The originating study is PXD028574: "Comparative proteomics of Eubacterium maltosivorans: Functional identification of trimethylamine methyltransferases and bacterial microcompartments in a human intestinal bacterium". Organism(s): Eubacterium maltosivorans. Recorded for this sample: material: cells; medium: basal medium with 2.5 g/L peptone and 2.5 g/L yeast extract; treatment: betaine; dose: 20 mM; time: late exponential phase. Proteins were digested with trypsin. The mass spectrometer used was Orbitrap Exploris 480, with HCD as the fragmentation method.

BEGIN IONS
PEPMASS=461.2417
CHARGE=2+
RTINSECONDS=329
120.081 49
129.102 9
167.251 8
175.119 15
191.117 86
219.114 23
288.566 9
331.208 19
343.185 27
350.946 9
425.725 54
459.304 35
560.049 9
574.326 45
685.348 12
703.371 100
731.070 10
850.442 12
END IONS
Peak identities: y1 = 175.119, y3 = 331.208, y4 = 459.304, y5 = 574.326, y6 = 703.371, y7 = 850.442, y7^2 = 425.725, b2 = 219.114, y6-H2O^2 = 343.185, a2 = 191.117, immonium F = 120.081
Sequences that fit: {"AFEDKGVR": 0.99}
Formula: C40H64N12O13
Precursor error: -3.0 ppm
Intensity explained: 87%
Cleavages seen: 6 of 7
Neutral mass: 920.469 Da